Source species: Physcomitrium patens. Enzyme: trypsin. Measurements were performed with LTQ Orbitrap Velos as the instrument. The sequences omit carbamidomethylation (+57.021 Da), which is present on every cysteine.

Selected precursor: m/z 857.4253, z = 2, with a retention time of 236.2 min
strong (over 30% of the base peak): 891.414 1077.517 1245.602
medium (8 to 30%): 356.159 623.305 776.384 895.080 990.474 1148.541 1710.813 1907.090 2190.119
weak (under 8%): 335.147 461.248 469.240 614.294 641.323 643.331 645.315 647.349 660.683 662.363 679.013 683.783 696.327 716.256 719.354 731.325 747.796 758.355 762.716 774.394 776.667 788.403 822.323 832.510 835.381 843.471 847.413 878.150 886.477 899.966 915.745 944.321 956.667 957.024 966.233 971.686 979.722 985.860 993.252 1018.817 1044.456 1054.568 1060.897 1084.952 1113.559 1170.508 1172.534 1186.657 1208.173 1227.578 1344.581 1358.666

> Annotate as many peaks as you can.
* 461.248 = y4
* 647.349 = y6 +SV
* 776.384 = y7 +E
* 891.414 = y8 +D
* 990.474 = y9 +V
* 1077.517 = y10 +S
* 1148.541 = y11 +A
* 1245.602 = y12 +P
* 623.305 = y12²⁺
* 1358.666 = y13 +L
* 356.159 = b3 +[-17.0265]-QFP
* 469.240 = b4 +L
* 1227.578 = y12-H2O
* 614.294 = y12-H2O²⁺

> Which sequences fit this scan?
1. [-17.0265]-QFPLPASVDESVSQAR: 0.99

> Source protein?
DUF1995 domain-containing protein (LOC112291477, A0A2K1JJ40), residues 91 to 106.

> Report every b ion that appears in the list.
b3 and b4.